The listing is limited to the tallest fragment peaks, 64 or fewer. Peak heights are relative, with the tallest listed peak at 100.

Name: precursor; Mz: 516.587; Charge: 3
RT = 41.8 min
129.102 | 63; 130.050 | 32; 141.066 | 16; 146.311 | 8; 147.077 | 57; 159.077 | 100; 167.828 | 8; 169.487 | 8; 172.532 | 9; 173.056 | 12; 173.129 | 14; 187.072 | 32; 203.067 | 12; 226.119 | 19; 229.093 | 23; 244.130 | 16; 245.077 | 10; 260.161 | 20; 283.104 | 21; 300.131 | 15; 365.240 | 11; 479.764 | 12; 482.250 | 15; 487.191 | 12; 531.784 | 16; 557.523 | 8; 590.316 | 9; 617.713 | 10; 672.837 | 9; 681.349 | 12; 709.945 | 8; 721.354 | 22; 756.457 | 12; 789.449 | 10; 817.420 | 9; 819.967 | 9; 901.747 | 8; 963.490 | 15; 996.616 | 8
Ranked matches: {"DANNAVNKMDKSIQ": "secure"}
Calculated mass: 1546.7410 Da
Matched intensity: 58%
Bonds covered: 7 of 13
Assigned peaks:
129.102 | 63 [n/a]; 130.050 | 32 [y1-NH3]; 141.066 | 16 [n/a]; 146.311 | 8 [n/a]; 147.077 | 57 [y1]; 159.077 | 100 [a2]; 167.828 | 8 [n/a]; 169.487 | 8 [n/a]; 172.532 | 9 [n/a]; 173.056 | 12 [n/a]; 173.129 | 14 [n/a]; 187.072 | 32 [b2]; 203.067 | 12 [n/a]; 226.119 | 19 [n/a]; 229.093 | 23 [int NN]; 244.130 | 16 [int DK]; 245.077 | 10 [n/a]; 260.161 | 20 [y2]; 283.104 | 21 [b3-H2O]; 300.131 | 15 [int ANN]; 365.240 | 11 [n/a]; 479.764 | 12 [n/a]; 482.250 | 15 [y8++]; 487.191 | 12 [n/a]; 531.784 | 16 [y9++]; 557.523 | 8 [n/a]; 590.316 | 9 [y5]; 617.713 | 10 [n/a]; 672.837 | 9 [y12-NH3++]; 681.349 | 12 [y12++]; 709.945 | 8 [n/a]; 721.354 | 22 [y6]; 756.457 | 12 [n/a]; 789.449 | 10 [n/a]; 817.420 | 9 [n/a]; 819.967 | 9 [n/a]; 901.747 | 8 [n/a]; 963.490 | 15 [y8]; 996.616 | 8 [n/a]

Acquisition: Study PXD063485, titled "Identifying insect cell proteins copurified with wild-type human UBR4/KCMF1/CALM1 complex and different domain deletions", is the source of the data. The sample under study is from Trichoplusia ni. Experimental condition: strain: High Five cells; material: purified recombinant human UBR4/KCMF1/CALM1 complex with copurified insect proteins; extract: HisTrap affinity and size-exclusion purification. Protein cleavage by Asp-N. The instrument in this experiment was Orbitrap Exploris 480; ions were fragmented by HCD.